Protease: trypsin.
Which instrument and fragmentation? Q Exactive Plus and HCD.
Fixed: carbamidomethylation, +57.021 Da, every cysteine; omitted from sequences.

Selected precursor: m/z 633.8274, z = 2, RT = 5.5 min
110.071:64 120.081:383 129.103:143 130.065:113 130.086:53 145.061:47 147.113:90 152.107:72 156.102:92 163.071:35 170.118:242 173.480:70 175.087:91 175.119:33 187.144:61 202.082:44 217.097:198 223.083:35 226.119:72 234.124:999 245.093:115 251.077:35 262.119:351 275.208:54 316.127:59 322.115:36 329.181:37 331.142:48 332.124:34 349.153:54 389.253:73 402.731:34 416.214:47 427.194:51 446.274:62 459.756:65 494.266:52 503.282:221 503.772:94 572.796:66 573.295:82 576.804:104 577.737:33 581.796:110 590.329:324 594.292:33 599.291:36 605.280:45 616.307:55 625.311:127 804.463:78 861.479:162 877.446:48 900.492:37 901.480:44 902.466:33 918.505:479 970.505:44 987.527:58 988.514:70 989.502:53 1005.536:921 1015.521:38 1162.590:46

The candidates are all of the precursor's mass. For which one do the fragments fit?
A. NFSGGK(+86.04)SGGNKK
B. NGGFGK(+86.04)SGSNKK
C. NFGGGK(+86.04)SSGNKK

Answer: A
b and y ions matched in the spectrum: 14 for A, 4 for B and 7 for C.

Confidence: very likely, 90%
Ions assigned: imm(F) (120.081), y1-H2O (129.103), y1-NH3 (130.086), internal-SG (145.061), y1 (147.113), internal-SGG (202.082), a2 (234.124), b2-NH3 (245.093), b2 (262.119), y2 (275.208), internal-SGGN (316.127), internal-GGK(+86.04) (329.181), b3-H2O (331.142), b3-NH3 (332.124), b3 (349.153), y3 (389.253), y7^2 (402.731), internal-SGGK(+86.04) (416.214), y4 (446.274), y9^2 (459.756), y10-H2O^2 (494.266), y6-NH3 (573.295), y11^2 (576.804), y6 (590.329), precursor-NH3^2 (625.311), y7 (804.463), y8 (861.479), y9-H2O (900.492), y9-NH3 (901.480), y9 (918.505), y10-H2O (987.527), y10-NH3 (988.514), y10 (1005.536)